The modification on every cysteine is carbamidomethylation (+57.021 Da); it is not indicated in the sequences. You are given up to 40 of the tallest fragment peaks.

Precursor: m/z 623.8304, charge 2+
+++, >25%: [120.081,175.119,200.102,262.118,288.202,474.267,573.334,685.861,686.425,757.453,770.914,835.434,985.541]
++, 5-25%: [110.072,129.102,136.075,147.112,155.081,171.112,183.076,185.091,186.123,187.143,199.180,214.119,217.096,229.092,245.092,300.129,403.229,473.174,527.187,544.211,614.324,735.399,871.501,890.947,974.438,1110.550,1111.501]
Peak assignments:
- imm. F, 120.081
- VA internal, 171.112
- y1, 175.119
- NN internal, 229.092
- b2-NH3, 245.092
- b2, 262.118
- y2, 288.202
- NNA internal, 300.129
- y3, 403.229
- b4-NH3, 473.174
- y4, 474.267
- b5-NH3, 544.211
- y5, 573.334
- y7, 757.453
- y8, 871.501
- y9, 985.541
Proposed sequence: FNNNALVADIR, secure
Monoisotopic mass: 1245.6466 Da; Error: -0.3 ppm; Intensity explained: 53%; Bonds covered: 8 of 10; From protein: DUF7731 domain-containing protein (AXG93_872s1280, A0A176VJN0); Protein positions: 108-118

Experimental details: Sample source (organism): Marchantia polymorpha. Sample details: run type: fraction series; material: thallus with rhizoids; pooled conditions: Tak-1, Tak-2, Mpfer-1, Mpmri-1; extract: strong cation exchange fractionation; fraction: SCX fraction 8. The proteins were cleaved with trypsin. Instrument used: Q Exactive Plus. Fragmentation used: HCD.